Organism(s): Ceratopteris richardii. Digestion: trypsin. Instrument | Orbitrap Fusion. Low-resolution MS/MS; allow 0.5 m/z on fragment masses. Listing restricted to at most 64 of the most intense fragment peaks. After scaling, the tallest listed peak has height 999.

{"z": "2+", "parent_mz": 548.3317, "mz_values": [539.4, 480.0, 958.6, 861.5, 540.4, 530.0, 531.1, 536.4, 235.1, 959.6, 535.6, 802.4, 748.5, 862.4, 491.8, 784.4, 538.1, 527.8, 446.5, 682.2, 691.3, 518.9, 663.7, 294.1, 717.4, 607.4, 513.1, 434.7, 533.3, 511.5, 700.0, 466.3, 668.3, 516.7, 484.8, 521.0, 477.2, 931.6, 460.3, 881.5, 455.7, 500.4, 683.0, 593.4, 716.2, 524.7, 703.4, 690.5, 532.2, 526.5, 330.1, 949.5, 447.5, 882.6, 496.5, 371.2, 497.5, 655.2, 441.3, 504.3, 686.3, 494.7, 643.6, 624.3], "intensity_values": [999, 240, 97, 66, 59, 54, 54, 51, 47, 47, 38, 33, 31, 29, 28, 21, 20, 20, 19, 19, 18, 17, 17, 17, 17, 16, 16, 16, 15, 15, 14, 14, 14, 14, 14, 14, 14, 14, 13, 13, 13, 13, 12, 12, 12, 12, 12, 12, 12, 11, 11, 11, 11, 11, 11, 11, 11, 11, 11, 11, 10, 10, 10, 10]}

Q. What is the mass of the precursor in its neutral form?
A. 1094.649 Da = 2 × (m/z − 1.00728).

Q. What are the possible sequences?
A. HPLELLVFK (very strong, 99%)

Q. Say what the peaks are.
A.
235.1,b2
480.0,y8 2+
539.4,p-H2O 2+
748.5,y6
784.4,b7-H2O
802.4,b7
861.5,y7
862.4,y7 isotope
958.6,y8
959.6,y8 isotope

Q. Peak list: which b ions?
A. b2 and b7.

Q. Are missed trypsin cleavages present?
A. The peptide contains none.

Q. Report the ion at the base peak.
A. At m/z 539.4: p-H2O 2+, corresponding to the whole peptide after loss of water.